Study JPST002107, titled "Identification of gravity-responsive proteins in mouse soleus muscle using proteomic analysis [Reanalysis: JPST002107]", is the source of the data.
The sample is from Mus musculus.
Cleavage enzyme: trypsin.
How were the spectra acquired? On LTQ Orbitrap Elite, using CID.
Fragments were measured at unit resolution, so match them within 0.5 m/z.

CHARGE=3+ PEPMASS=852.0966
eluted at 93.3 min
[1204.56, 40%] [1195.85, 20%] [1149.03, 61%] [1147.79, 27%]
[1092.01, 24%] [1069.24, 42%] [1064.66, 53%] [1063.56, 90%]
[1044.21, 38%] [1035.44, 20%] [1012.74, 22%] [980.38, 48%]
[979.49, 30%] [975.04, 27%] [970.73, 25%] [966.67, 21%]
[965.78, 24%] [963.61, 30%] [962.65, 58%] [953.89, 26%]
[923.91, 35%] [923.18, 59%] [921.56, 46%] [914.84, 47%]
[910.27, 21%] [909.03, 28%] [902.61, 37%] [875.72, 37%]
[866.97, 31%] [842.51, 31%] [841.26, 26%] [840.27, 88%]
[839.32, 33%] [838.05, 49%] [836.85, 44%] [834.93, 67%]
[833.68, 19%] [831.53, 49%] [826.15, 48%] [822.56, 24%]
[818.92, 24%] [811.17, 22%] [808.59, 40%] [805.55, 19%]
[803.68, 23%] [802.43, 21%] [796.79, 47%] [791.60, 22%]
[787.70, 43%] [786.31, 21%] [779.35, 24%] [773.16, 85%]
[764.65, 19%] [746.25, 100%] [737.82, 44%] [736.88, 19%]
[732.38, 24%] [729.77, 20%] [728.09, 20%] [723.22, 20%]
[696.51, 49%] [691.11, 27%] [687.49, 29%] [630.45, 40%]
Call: EKSEFK[Carboxymethyl]LELDDVTSNMEQIIK
Certainty: 0.25
Lower-ranked matches: none of these [0.75]
Precursor neutral mass: 2553.268 Da
Peak annotations:
630.45	y5
875.72	y7
962.65	y8
963.61	y8 M+1
1063.56	y9
1064.66	y9 M+1
1149.03	y19 2+
1195.85	b20-H2O 2+
1204.56	b20 2+